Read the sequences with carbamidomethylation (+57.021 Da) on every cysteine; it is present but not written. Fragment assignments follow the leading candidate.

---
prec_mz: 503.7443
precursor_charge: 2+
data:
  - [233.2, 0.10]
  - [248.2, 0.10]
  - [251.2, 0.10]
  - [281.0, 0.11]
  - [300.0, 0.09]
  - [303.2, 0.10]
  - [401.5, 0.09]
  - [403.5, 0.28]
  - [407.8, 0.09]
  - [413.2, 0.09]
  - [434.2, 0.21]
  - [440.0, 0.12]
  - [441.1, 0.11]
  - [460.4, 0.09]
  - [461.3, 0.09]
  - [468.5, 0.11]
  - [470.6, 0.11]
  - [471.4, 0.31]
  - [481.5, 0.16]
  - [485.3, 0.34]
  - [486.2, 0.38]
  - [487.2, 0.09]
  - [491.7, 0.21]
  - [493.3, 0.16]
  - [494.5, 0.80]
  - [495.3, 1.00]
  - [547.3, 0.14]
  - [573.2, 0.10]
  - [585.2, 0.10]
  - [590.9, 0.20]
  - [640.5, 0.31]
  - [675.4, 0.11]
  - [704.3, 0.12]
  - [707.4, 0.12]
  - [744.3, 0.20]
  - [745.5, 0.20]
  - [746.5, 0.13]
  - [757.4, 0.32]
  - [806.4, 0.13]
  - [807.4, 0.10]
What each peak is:
mz,ion
303.2,y3 +AGR
434.2,y4 +M
547.3,y5 +L
675.4,y6 +Q
806.4,y7 +M
573.2,b5
704.3,b6 +M
757.4,b7-H2O
494.5,precursor-H2O²⁺
Best candidate: AEMQLMAGR
Assignment confidence: 99%
Modifications: none | Molecular formula: C40H71N13O13S2 | Theoretical neutral mass: 1005.4736 Da | Precursor error: +0.5 ppm | Intensity explained: 26% | Source protein: Aspartate aminotransferase (KP509_20G012700, A0A8T2SEZ2) | Organism: Ceratopteris richardii | Order taken from the database: A1-E2, A7-R9

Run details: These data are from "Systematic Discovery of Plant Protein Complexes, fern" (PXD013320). The biological source of the sample is Ceratopteris richardii. Sample details: run type: fraction series; material: frond extract; extract: native extract, size exclusion chromatography. The peptides come from proteins digested with trypsin. Instrument for these spectra: Orbitrap Fusion. Fragment tolerance: 0.5 m/z.